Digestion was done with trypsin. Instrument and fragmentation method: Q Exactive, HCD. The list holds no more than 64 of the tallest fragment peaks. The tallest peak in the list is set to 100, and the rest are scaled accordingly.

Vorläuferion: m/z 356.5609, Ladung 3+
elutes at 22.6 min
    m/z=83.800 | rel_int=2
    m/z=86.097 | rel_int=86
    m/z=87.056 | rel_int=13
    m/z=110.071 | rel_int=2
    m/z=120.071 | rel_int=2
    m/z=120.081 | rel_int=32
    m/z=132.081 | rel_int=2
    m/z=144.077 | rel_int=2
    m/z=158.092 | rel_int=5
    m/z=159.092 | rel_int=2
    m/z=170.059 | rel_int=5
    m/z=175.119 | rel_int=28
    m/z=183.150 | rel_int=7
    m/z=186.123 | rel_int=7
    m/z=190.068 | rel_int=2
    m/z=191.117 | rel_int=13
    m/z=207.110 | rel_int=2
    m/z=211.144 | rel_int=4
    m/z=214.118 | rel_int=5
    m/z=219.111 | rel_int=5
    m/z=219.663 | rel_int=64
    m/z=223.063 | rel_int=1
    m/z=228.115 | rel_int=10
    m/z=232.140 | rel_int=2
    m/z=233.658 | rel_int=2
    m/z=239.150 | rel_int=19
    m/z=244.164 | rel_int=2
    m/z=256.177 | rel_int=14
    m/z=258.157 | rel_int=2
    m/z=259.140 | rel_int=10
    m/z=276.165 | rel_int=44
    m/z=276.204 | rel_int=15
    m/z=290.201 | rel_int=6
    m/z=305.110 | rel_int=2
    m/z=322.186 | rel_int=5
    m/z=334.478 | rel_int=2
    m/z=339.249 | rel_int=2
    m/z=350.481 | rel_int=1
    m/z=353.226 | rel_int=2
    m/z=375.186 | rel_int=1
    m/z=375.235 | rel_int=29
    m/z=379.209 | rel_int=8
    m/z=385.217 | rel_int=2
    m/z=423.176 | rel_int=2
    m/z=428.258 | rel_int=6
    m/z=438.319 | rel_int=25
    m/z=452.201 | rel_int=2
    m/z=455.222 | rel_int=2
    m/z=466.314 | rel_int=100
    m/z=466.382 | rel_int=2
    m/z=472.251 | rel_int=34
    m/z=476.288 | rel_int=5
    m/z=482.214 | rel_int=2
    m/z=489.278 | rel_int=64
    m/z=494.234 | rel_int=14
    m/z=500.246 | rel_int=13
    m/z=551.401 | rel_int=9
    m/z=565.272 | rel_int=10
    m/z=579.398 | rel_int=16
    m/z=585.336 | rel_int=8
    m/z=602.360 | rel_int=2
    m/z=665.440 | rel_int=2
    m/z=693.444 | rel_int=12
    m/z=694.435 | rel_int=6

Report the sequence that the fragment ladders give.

Converting the precursor at m/z 356.5609 (3+) to neutral mass gives 1066.661 Da.

We read the y series from the C-terminus, starting from water plus a proton (19.018):
y1 175.119: +156.101 = R
y2 276.165: +101.046 = T
y3 375.235: +99.070 = V
y4 489.278: +114.043 = N
y5 602.360: +113.082 = L/I
What remains between the final y ion and the whole peptide (MH+)? 465.31 = an open gap

b series, read from the N-terminus, starting from a proton (1.007):
b2 256.177: +255.170 = a gap consistent with R + V
b3 353.226: +97.049 = P
b4 466.314: +113.088 = L/I
b5 579.398: +113.084 = L/I
b6 693.444: +114.046 = N
Last b -> MH+ - H2O (whole peptide): 356.21 = an open gap

What the steps support is <255.170>PLLNVTR; they leave the rest open. I and L are not distinguished.

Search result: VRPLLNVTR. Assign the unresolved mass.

Gap 255.170 -> VR (255.170)
The peptide's calculated mass is 1066.661 Da.

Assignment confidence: 0.99
Fragment matches: 175.119 y1; 276.165 y2; 375.235 y3; 489.278 y4; 602.360 y5; 256.177 b2; 353.226 b3; 466.314 b4; 233.658 b4++; 579.398 b5; 290.201 b5++; 693.444 b6; 158.092 y1-NH3; 258.157 y2-H2O; 259.140 y2-NH3; 472.251 y4-NH3; 585.336 y5-NH3; 476.288 y8-NH3++; 239.150 b2-NH3; 120.081 b2-NH3++; 438.319 a4; 551.401 a5; 665.440 a6; 183.150 int. PL-CO; 186.123 int. NV-CO; 211.144 int. PL; 214.118 int. NV; 86.097 immonium L/I; 87.056 immonium N